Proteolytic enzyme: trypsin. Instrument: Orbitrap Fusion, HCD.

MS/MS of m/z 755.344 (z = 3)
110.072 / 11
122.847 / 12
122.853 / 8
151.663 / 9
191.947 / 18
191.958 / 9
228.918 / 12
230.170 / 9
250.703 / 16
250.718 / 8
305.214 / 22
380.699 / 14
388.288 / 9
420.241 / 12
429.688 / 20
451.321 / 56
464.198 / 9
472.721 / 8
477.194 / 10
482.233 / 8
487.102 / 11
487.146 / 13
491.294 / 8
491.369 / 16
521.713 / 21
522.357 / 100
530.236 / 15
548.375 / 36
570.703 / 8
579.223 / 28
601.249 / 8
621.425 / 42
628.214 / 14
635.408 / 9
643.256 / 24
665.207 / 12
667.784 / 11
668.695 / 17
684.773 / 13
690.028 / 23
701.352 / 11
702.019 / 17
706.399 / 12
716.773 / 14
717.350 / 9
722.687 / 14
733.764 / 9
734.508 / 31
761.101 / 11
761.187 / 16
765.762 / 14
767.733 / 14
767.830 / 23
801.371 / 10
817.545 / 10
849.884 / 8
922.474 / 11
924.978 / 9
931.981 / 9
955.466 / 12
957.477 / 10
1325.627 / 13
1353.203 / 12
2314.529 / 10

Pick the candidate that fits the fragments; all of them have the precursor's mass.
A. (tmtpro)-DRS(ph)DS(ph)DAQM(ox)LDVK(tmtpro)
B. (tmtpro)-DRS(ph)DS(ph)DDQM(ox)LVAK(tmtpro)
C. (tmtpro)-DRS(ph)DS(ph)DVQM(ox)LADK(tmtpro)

B ((tmtpro)-DRS(ph)DS(ph)DDQM(ox)LVAK(tmtpro)).

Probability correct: 99%
Fragment assignments: 451.32: y1, 522.36: y2, 621.43: y3, 734.51: y4, 420.24: b1, 429.69: b4^2, 570.70: b6^2, 628.21: b7^2, 765.76: b9^2, 817.55: y5-64, 380.70: b4-98^2, 464.20: b5-98^2, 521.71: b6-98^2, 579.22: b7-98^2, 643.26: b8-98^2, 716.77: b9-98^2, 722.69: parent-98^3, 305.21: cleaved tag